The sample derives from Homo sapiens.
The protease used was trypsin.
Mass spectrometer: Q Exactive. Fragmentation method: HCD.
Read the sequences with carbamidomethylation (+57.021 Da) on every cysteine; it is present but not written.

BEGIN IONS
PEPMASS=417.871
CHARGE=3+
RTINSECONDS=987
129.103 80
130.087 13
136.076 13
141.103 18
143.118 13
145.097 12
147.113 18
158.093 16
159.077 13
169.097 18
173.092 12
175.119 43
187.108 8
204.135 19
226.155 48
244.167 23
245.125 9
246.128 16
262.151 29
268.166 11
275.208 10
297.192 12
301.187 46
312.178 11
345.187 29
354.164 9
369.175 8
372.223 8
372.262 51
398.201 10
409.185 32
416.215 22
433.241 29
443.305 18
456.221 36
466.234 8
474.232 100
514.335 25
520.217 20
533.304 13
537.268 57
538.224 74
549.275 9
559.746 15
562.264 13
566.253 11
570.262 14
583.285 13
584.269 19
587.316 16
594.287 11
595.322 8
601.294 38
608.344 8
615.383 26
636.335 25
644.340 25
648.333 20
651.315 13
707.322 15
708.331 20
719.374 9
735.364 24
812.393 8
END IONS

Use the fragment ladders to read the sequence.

The precursor's neutral mass is 1250.591 Da, given m/z 417.871 and charge 3+.

y ions read from the C-terminal end; the starting point is water plus a proton (19.018):
y1 175.119: +156.101 = R
y2 262.151: +87.032 = S
y3 409.185: +147.034 = M(+15.99)
y4 538.224: +129.039 = E
y5 651.315: +113.091 = L/I
y6 708.331: +57.016 = G
Step from the final y ion to the whole peptide (MH+): 543.27 = an unread stretch

b series, read from the N-terminus, beginning at a proton (1.007):
b? 416.215: +415.208 = an unread stretch
b? 601.294: +185.079 = possibly A + N, or G + Q (order not shown)

b 416.215 plus y 708.331 differs from the neutral mass plus two protons by 128.06 = Q

Result: [415.208]QGLEM(+15.99)SR, incomplete where a mass is shown. Each L may be isoleucine.

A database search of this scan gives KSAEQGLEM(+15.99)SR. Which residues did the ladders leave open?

- KSAE: calculated 415.207, observed 415.208
The whole peptide comes to 1250.593 Da, against 1250.591 measured.

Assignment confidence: 0.99
Annotation:
175.119: y1
262.151: y2
409.185: y3
538.224: y4
651.315: y5
708.331: y6
416.215: b4
601.294: b6
158.093: y1-NH3
245.125: y2-NH3
345.187: y3-CH4SO
474.232: y4-CH4SO
520.217: y4-H2O
587.316: y5-CH4SO
644.340: y6-CH4SO
398.201: b4-H2O
583.285: b6-H2O
584.269: b6-NH3